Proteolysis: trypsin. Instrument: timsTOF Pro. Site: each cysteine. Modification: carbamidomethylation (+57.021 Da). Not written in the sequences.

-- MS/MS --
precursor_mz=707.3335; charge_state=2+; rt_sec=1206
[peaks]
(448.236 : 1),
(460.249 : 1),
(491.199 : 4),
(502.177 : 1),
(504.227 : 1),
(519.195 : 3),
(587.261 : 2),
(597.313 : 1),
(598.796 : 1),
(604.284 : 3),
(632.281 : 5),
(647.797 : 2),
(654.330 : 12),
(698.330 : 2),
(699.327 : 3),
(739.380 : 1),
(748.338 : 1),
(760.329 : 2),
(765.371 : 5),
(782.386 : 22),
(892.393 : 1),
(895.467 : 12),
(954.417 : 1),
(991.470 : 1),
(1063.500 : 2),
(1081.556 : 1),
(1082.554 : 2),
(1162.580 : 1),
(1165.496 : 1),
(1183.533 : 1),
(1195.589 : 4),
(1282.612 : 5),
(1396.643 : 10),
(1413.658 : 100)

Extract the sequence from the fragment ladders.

Precursor record: m/z 707.3335 | charge 2+ | neutral mass 1412.652 Da.

y series, C-terminal end first, starting from the mass of water plus a proton (19.018):
y ion 460.249: +441.231 = an unresolved gap
y ion 597.313: +137.064 = H
y ion 654.330: +57.017 = G
y ion 782.386: +128.056 = Q
y ion 895.467: +113.081 = L/I
y ion 1081.556: +186.089 = W
y ion 1195.589: +114.033 = N
y ion 1282.612: +87.023 = S
What remains between the final y ion and the whole peptide (MH+)? 131.05 = M

b series, N-terminal end first, starting from the mass of a proton (1.007):
b ion 519.195: +518.188 = an unresolved gap
b ion 632.281: +113.086 = L/I
b ion 760.329: +128.048 = Q
b ion 954.417: +194.088 = a mass that would fit G + H, or P + P
How far from the last b ion to MH+ minus water? 441.23 = an unresolved gap

The steps fix MSNWLQGH{441.231}, where a mass stands for residues that they leave open. Any L could be I.

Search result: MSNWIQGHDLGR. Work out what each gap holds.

The gap of 441.231 is DLGR, calculated 441.234.
Whole peptide: calculated 1412.662 Da, measured 1412.652.

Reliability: firm
Fragment annotation: y4 (460.249), y5 (597.313), y6 (654.330), y7 (782.386), y8 (895.467), y8++ (448.236), y9 (1081.556), y10 (1195.589), y11 (1282.612), b4 (519.195), b5 (632.281), b6 (760.329), b8 (954.417), y7-NH3 (765.371), b4-NH3 (502.177), b10-NH3 (1165.496), a5 (604.284), precursor-H2O++ (698.330), precursor (1413.658)